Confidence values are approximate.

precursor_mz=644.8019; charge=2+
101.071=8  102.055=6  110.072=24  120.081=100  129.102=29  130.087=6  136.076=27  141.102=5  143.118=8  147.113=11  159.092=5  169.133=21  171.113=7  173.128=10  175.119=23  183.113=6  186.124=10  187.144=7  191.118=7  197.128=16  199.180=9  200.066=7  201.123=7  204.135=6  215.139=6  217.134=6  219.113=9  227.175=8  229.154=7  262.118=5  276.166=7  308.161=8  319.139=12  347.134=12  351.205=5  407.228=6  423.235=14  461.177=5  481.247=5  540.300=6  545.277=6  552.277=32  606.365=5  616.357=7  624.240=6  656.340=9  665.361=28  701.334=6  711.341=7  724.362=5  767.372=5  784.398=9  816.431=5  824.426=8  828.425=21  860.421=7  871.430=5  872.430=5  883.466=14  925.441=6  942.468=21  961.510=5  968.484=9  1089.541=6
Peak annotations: immonium F = 120.081; y4 = 552.277; y5 = 665.361; immonium Y = 136.076; y1 = 175.119; y7 = 942.468; y6 = 828.425; y3 = 423.235; b3 = 347.134; a3 = 319.139; b2 = 200.066; y2 = 276.166; y8 = 1089.541; y7-NH3 = 925.441; b5 = 624.240; y8++ = 545.277; immonium E = 102.055; int NF = 262.118; b4 = 461.177
Peptide: [Formyl]-GNFNYIEFTR, probability 90%
Modified residues: formylation on the N-terminus; Formula: C59H81N15O18; Calculated monoisotopic mass: 1287.5884 Da; Precursor mass error: +0.7 ppm; Neutral mass: 1287.589 Da

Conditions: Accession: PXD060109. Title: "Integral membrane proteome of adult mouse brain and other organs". Derived from Mus musculus. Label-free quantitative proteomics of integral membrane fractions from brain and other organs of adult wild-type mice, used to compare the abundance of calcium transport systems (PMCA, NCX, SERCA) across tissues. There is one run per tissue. The sample: genotype: wild type; material: lung; extract: integral membrane fraction (carbonate-extracted); time: adult. Digestion was done with trypsin.